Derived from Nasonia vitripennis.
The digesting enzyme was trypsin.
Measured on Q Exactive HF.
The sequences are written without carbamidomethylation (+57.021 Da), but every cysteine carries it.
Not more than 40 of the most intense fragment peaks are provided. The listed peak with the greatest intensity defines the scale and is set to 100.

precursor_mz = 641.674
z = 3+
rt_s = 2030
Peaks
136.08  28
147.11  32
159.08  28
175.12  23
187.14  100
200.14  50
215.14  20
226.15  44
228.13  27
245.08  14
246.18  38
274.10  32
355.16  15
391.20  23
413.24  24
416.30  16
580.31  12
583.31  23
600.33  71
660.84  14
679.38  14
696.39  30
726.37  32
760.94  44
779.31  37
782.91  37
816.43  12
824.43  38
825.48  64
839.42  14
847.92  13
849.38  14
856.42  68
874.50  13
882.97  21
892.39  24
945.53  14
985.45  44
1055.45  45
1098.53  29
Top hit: SADEPKVEELPKPQEVK
Confidence: 99%
Lower-ranked matches: nothing close
PTMs: none; Molecular formula: C84H139N21O30; Cleavages seen: 8 of 16; Precursor neutral mass: 1922.000 Da
Peak identities: 147.11: y1 | 159.08: b2 | 246.18: y2 | 274.10: b3 | 355.16: internal-PQE | 413.24: y7^2 | 580.31: internal-PKPQE | 583.31: y5-NH3 | 600.33: y5 | 696.39: internal-PKVEEL | 760.94: y13^2 | 825.48: y7 | 839.42: b15^2 | 882.97: y15^2 | 985.45: b9 | 1098.53: b10